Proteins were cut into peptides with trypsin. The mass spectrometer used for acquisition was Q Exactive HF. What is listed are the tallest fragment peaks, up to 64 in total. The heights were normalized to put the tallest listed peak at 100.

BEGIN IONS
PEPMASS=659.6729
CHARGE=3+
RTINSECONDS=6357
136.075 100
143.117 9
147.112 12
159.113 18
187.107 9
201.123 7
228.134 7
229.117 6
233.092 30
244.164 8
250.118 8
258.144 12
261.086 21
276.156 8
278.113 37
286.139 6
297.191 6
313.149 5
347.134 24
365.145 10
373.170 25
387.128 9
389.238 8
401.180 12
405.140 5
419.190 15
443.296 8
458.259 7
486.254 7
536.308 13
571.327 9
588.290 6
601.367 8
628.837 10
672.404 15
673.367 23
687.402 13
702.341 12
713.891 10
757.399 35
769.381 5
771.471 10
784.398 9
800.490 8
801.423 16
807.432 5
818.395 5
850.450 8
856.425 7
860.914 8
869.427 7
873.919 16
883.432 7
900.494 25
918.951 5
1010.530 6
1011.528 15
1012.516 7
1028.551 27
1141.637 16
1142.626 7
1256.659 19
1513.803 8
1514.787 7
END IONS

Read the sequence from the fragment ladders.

Charge 3+ and m/z 659.6729 put the neutral mass of the precursor at 1975.997 Da.

y series, read from the C-terminus, starting from water plus a proton (19.018):
y1 147.112: +128.094 = K
y2 276.156: +129.044 = E
y3 389.238: +113.082 = L/I
y4 536.308: +147.070 = F
y5 673.367: +137.059 = H
y6 801.423: +128.056 = Q
y7 900.494: +99.071 = V
y8 1028.551: +128.057 = Q
y9 1141.637: +113.086 = L/I
y10 1256.659: +115.022 = D
y? 1513.803: +257.144 = perhaps E + K, or R + T (order unknown)
Difference between MH+ and the last y ion: 463.20 = a gap (residues unknown)

b-ion series, N-terminus onward, starting at 1.007 (a proton):
b2 278.113: +277.106 = perhaps N + Y (order unknown)
b3 365.145: +87.032 = S

b 365.145 plus y 1513.803 differs from the neutral mass plus two protons by 99.06 = V

That gives (277.106 Da)SV(257.144 Da)DLQVQHFLEK; these steps do not settle the rest. I and L are not distinguished.

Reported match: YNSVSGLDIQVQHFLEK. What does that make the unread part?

Gap 277.106 -> YN (277.106)
Gap 257.144 -> SGL (257.138)
The peptide's calculated mass is 1976.000 Da.

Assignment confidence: very strong
Fragment ions: 136.075 (immonium Y), 147.112 (y1+), 159.113 (internal SV-CO), 187.107 (internal SV), 201.123 (internal LD-CO), 228.134 (internal QV), 229.117 (internal LD), 250.118 (a2+), 258.144 (y2-H2O+), 261.086 (b2-NH3+), 276.156 (y2+), 278.113 (b2+), 286.139 (internal GLD), 347.134 (b3-H2O+), 365.145 (b3+), 373.170 (internal SGLD), 389.238 (y3+), 536.308 (y4+), 571.327 (y9++), 628.837 (y10++), 673.367 (y5+), 713.891 (y12++), 757.399 (y13++), 784.398 (y6-NH3+), 801.423 (y6+), 850.450 (y15++), 900.494 (y7+), 1010.530 (y8-H2O+), 1011.528 (y8-NH3+), 1028.551 (y8+), 1141.637 (y9+), 1256.659 (y10+), 1513.803 (y13+)